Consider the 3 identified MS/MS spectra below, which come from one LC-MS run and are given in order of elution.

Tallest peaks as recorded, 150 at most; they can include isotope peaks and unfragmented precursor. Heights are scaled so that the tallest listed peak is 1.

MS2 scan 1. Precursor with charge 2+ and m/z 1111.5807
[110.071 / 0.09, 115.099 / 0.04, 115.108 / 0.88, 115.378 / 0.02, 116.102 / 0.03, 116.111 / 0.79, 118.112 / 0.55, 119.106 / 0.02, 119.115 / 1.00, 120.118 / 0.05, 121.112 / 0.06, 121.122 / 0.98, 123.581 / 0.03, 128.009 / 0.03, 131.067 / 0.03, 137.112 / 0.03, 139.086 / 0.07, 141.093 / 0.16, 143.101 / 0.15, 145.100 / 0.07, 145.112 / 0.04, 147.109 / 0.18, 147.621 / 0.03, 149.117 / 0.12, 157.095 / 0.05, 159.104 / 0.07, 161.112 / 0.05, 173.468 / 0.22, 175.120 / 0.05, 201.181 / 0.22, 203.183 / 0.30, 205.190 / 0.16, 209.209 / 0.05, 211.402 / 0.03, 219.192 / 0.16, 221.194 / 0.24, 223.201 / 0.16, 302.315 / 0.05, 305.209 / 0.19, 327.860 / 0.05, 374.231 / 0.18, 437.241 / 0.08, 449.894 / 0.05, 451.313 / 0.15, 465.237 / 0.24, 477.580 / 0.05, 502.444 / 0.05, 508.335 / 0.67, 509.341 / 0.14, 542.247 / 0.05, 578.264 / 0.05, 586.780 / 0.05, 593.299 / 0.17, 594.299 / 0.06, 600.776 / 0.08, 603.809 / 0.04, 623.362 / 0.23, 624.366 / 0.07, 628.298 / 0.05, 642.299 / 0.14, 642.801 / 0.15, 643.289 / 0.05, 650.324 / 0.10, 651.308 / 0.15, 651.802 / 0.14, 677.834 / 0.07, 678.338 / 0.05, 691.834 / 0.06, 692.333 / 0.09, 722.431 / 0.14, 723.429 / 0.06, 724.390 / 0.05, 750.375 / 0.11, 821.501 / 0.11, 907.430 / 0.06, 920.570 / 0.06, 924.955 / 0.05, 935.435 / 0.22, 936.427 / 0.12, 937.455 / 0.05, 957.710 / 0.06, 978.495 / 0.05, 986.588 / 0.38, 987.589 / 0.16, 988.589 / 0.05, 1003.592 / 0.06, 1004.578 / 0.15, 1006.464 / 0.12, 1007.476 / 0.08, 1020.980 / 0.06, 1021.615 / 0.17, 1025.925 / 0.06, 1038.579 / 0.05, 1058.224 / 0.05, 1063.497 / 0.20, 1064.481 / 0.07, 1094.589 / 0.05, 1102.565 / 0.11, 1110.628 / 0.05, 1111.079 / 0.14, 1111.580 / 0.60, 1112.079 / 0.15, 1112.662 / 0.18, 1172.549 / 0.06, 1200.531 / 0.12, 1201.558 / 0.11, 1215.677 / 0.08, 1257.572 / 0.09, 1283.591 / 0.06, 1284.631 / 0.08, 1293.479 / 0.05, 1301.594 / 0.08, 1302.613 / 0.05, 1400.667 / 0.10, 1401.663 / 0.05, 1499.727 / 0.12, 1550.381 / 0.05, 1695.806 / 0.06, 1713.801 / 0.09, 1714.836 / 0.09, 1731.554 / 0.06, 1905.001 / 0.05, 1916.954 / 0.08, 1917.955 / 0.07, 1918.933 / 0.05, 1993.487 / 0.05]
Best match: (itraq8)-C(cam)QGGNNAGHTVVVDGK(itraq8) with an M+1 precursor
ID confidence: firm, 99%
Alternatives: none found
Measured neutral mass: 2221.147 Da (M+1 peak)
Matched peaks:
110.07: immonium H
115.11: reporter
116.10: reporter
116.11: reporter
118.11: reporter
119.11: reporter
119.12: reporter
120.12: reporter
121.11: reporter
121.12: reporter
305.21: tag ion
437.24: a_1
451.31: y_1
465.24: b_1
508.34: y_2
509.34: y_2 M+1
593.30: b_2
594.30: b_2 M+1
600.78: b_9(2+)
623.36: y_3
624.37: y_3 M+1
642.30: b_10-H2O(2+)
642.80: b_10-NH3(2+)
650.32: b_3
651.31: b_10(2+)
691.83: b_11-H2O(2+)
692.33: b_11-NH3(2+)
722.43: y_4
723.43: y_4 M+1
750.38: b_12(2+)
821.50: y_5
907.43: a_6
920.57: y_6
935.44: b_6
1003.59: y_7-H2O
1004.58: y_7-NH3
1006.46: b_7
1007.48: b_7 M+1
1021.62: y_7
1063.50: b_8
1102.57: prec-NH3(2+)
1111.08: prec(2+)
1111.58: prec(2+) M+1
1112.08: prec(2+) M+2
1172.55: a_9
1200.53: b_9
1215.68: y_9
1283.59: b_10-H2O
1301.59: b_10
1400.67: b_11
1401.66: b_11 M+1
1499.73: b_12
1695.81: b_14-H2O
1713.80: b_14

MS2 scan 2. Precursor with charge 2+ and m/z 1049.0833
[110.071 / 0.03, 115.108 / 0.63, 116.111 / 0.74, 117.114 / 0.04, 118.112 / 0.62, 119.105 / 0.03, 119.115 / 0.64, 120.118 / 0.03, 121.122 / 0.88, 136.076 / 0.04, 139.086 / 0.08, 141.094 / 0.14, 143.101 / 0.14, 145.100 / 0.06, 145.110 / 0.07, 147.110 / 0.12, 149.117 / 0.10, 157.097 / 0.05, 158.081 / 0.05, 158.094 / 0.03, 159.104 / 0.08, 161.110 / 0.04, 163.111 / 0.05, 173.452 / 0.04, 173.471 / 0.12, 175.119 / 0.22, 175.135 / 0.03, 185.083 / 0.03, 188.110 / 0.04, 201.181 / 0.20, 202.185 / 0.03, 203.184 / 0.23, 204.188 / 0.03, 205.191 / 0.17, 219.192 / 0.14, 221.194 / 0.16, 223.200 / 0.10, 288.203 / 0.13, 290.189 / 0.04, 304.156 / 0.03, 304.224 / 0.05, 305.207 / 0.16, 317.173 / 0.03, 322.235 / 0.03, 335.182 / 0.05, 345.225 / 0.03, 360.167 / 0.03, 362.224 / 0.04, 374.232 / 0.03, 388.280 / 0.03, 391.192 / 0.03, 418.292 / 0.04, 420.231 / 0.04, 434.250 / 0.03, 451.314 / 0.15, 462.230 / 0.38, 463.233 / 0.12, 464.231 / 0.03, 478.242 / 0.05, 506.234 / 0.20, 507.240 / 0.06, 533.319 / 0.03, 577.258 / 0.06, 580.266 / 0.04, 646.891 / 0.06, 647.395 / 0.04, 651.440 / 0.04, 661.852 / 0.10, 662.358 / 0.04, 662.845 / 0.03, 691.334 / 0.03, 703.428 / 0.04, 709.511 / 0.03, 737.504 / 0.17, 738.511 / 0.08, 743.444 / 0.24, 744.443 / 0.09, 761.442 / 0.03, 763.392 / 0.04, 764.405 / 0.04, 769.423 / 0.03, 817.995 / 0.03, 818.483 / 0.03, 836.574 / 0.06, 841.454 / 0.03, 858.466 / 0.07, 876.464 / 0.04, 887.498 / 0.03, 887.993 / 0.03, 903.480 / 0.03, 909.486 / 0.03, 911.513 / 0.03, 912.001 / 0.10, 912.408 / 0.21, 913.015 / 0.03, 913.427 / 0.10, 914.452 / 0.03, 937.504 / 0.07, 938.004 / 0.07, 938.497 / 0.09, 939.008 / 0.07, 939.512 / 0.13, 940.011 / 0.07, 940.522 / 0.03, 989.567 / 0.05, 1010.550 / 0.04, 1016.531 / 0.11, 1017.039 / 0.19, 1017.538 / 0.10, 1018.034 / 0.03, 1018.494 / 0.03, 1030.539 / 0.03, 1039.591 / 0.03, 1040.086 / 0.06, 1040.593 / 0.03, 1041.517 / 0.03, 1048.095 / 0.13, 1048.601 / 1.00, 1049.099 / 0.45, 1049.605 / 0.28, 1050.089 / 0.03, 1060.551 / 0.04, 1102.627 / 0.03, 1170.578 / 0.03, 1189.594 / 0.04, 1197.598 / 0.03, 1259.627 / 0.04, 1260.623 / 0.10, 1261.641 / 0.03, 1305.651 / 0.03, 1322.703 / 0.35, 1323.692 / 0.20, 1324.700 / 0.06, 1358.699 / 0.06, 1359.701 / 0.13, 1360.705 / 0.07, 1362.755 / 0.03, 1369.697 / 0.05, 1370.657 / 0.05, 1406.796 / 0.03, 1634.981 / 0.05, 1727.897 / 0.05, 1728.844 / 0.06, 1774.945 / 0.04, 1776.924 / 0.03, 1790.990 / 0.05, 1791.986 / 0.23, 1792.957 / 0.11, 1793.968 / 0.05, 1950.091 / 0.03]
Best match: (itraq8)-K(itraq8)VAEQELLDASER with an M+1 precursor
ID confidence: good, 85%
Alternatives: (itraq8)-K(itraq8)VAEQ(deam)ELLDASER (speculative, 10%)
Measured neutral mass: 2096.152 Da (M+1 peak)
Matched peaks (best match):
115.11: reporter
116.11: reporter
117.11: reporter
118.11: reporter
119.11: reporter
119.12: reporter
120.12: reporter
121.12: reporter
158.09: y_1-NH3
175.12: y_1
304.16: y_2
391.19: y_3
462.23: y_4
463.23: y_4 M+1
577.26: y_5
709.51: a_1
737.50: b_1
738.51: b_1 M+1
818.00: b_9(2+)
836.57: b_2
914.45: y_8-H2O
1039.59: prec-H2O(2+)
1040.09: prec-NH3(2+)
1040.59: prec-NH3(2+) M+1
1048.60: prec(2+)
1049.10: prec(2+) M+1
1049.61: prec(2+) M+2
1260.62: y_11
1359.70: y_12
1360.71: y_12 M+1
1634.98: b_9

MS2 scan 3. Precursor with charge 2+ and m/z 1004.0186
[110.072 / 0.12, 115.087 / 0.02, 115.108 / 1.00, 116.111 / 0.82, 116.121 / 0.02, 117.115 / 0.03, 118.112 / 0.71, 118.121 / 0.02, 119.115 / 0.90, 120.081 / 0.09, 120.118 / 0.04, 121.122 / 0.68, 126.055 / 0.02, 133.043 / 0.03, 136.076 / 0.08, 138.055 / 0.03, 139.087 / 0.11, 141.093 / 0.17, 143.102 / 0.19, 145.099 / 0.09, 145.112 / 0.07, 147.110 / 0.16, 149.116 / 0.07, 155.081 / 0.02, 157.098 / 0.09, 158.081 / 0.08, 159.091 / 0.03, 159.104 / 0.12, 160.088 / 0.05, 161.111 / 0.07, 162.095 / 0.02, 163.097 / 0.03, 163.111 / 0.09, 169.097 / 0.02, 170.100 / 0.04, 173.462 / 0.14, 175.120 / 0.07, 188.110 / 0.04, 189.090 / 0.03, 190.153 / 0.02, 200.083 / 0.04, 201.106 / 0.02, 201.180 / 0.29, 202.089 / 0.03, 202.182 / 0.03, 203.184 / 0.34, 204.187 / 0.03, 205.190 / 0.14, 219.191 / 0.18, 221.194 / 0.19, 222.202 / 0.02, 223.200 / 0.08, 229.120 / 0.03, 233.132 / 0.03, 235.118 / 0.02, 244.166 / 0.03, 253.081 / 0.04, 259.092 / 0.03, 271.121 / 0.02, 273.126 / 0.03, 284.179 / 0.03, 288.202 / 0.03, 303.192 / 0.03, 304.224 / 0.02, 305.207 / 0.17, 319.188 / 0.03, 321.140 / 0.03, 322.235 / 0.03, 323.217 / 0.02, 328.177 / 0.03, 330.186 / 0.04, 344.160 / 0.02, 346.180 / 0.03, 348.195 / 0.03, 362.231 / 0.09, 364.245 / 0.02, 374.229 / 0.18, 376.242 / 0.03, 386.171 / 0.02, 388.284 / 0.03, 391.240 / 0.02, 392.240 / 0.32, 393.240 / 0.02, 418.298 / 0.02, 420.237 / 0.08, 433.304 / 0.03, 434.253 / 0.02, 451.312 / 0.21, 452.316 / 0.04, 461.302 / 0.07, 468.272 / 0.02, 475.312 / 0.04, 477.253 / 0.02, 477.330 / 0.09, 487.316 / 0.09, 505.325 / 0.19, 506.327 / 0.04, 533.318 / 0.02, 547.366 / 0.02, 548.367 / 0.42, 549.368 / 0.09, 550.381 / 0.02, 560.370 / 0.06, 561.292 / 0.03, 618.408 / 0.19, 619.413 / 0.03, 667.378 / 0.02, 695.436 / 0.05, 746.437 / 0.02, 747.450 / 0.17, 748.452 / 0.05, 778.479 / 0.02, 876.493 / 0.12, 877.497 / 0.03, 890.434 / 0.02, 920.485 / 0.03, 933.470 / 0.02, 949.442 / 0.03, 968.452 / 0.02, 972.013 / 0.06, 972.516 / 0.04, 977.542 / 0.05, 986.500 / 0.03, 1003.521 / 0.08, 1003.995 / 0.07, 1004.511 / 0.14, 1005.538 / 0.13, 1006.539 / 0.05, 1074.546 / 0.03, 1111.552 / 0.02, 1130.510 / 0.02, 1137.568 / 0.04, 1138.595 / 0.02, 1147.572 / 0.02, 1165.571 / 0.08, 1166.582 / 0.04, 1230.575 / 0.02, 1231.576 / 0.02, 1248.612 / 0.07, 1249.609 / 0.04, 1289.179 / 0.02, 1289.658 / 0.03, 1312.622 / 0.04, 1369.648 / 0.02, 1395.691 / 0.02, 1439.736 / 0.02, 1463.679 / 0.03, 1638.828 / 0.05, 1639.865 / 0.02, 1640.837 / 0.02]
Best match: (itraq8)-SILEEEC(cam)M(ox)FPK(itraq8)
ID confidence: firm, 99%
Alternatives: none found
Measured neutral mass: 2006.023 Da | Cleavage: one end was not made by the enzyme
Matched peaks:
115.11: reporter
116.11: reporter
116.12: reporter
117.12: reporter
118.11: reporter
118.12: reporter
119.12: reporter
120.12: reporter
121.12: reporter
133.04: immonium C(cam)
364.25: a_1
392.24: b_1
393.24: b_1 M+1
433.30: y_1-H2O
451.31: y_1
452.32: y_1 M+1
477.33: a_2
487.32: b_2-H2O
505.33: b_2
506.33: b_2 M+1
548.37: y_2
549.37: y_2 M+1
618.41: b_3
619.41: b_3 M+1
695.44: y_3
747.45: b_4
748.45: b_4 M+1
876.49: b_5
877.50: b_5 M+1
972.01: prec-CH4SO(2+)
972.52: prec-CH4SO(2+) M+1
1137.57: a_7
1165.57: b_7
1166.58: b_7 M+1

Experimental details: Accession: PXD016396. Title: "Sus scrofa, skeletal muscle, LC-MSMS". The sample originates from Sus scrofa domesticus. Weaned piglets were fed a control diet (1.31% lysine), a lysine-deficient diet (0.83%), or a lysine-deficient diet followed by rescue with the control level, to test whether satellite cells and the mTORC1 pathway mediate lysine-driven muscle growth. Longissimus dorsi muscle from day 28 was analysed by 8-plex iTRAQ proteomics, with the three diet groups multiplexed in each run. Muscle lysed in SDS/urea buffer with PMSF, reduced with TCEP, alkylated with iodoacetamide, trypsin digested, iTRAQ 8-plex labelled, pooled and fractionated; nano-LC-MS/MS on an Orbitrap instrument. Sample conditions: run type: fraction series; strain: Duroc x Landrace x Large White crossbred; material: longissimus dorsi skeletal muscle; multiplexed diets: control (1.31% lysine), lysine deficiency (0.83% lysine), lysine rescue, pooled reference; fraction: 10. Proteolysis was carried out with trypsin. Instrument = Orbitrap Fusion; fragmentation = HCD.